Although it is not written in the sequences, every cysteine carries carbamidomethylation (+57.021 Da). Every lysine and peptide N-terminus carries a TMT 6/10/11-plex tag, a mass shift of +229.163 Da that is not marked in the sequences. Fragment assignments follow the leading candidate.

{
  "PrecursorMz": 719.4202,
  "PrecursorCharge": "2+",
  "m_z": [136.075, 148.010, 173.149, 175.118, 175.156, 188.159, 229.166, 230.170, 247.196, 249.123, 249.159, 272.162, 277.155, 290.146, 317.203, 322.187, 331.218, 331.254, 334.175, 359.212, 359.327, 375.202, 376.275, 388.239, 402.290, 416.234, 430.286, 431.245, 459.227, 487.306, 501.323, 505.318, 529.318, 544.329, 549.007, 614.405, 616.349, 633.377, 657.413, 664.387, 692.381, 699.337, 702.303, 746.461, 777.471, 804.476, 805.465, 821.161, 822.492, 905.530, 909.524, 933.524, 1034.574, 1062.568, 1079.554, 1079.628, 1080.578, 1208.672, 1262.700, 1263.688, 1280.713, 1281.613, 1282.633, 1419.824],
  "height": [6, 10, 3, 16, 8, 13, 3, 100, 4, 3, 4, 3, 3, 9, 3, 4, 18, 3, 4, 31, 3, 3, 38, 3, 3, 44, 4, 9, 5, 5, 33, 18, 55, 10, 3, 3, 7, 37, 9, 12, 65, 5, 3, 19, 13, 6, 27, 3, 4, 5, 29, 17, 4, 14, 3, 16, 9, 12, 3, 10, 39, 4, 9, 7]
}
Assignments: imm. Y at 136.075; tag ion at 230.170; internal IY-CO at 249.159; internal IY at 277.155; a1 at 331.218; internal GIY at 334.175; b1 at 359.212; y1 at 376.275; a2 at 388.239; b2 at 416.234; y2-H2O at 487.306; a3 at 501.323; y2 at 505.318; b3 at 529.318; y3-NH3 at 616.349; y3 at 633.377; a4 at 664.387; b4 at 692.381; y4 at 746.461; a5 at 777.471; b5 at 805.465; a6 at 905.530; y5 at 909.524; b6 at 933.524; a7 at 1034.574; b7 at 1062.568; y7 at 1079.628
First choice: EGIYIQEK 99%
Modifications: only the fixed ones
Formula: C60[13C]8H110N12[15N]2O19
Monoisotopic mass: 1436.8281 Da
Cleavages seen: 7 of 7
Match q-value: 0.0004
Organism: Mus musculus

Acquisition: organism=Mus musculus. Recorded for this sample: strain: C57BL/6J; genotype: wild type. The proteins underwent trypsin digestion. What were the spectra measured on? Orbitrap Fusion Lumos.